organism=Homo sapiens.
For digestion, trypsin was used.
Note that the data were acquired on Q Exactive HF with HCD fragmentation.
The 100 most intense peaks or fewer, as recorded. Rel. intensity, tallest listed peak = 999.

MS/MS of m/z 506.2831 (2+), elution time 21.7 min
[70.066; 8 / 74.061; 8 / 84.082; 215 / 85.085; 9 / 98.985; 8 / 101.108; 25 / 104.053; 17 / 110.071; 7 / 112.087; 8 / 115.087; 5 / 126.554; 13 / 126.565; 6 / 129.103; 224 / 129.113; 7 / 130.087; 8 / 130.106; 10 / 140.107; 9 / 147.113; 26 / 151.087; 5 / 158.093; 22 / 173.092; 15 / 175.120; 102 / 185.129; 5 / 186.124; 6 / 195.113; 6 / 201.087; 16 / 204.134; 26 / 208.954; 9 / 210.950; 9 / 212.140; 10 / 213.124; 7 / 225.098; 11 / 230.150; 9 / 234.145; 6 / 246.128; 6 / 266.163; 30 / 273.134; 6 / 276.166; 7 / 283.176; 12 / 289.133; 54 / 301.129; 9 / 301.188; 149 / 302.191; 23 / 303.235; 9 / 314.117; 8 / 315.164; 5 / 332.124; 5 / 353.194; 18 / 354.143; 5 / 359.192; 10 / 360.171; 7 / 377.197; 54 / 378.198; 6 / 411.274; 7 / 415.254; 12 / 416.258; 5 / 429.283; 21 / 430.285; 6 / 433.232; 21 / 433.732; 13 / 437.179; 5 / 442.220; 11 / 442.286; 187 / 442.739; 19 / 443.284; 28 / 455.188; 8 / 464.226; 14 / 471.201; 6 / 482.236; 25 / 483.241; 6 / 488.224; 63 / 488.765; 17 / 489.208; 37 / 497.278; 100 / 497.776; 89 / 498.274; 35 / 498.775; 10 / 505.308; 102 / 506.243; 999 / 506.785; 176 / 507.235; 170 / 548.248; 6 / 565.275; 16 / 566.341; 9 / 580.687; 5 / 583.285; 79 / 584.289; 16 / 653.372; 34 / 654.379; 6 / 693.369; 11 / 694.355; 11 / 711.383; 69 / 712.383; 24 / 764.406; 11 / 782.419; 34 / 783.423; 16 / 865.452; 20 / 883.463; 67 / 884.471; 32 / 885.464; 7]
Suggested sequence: KTESHKPGK
P(correct): 0.99
Lower-ranked matches: none in contention
PTMs: none
Chemical formula: C43H74N14O14
Error: +0.7 ppm
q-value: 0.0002
Organism: Homo sapiens
Measured neutral mass: 1010.552 Da
Order taken from the database: none
Fragment assignments:
m/z 147.113: y1
m/z 204.134: y2
m/z 301.188: y3
m/z 429.283: y4
m/z 566.341: y5
m/z 653.372: y6
m/z 782.419: y7
m/z 883.463: y8
m/z 230.150: b2
m/z 359.192: b3
m/z 583.285: b5
m/z 711.383: b6
m/z 865.452: b8
m/z 433.232: b8++
m/z 129.103: y1-H2O
m/z 130.087: y1-NH3
m/z 186.124: y2-H2O
m/z 283.176: y3-H2O
m/z 411.274: y4-H2O
m/z 764.406: y7-H2O
m/z 212.140: b2-H2O
m/z 213.124: b2-NH3
m/z 565.275: b5-H2O
m/z 693.369: b6-H2O
m/z 694.355: b6-NH3
m/z 101.108: a1
m/z 497.278: prec-H2O++
m/z 353.194: internal SHK
m/z 354.143: internal ESH
m/z 455.188: internal TESH
m/z 482.236: internal ESHK
m/z 70.066: Imm-P
m/z 74.061: Imm-T
m/z 84.082: Imm-K-NH3
m/z 110.071: Imm-H
m/z 85.085: Imm-K-NH3 iso1
m/z 130.106: y1-H2O iso1
m/z 302.191: y3 iso1
m/z 430.285: y4 iso1
m/z 433.732: b8++ iso1
m/z 483.241: internal ESHK iso1
m/z 497.776: prec-H2O++ iso1
m/z 498.274: prec-H2O++ iso2
m/z 498.775: prec-H2O++ iso3
m/z 584.289: b5 iso1
m/z 654.379: y6 iso1
m/z 712.383: b6 iso1
m/z 783.423: y7 iso1
m/z 884.471: y8 iso1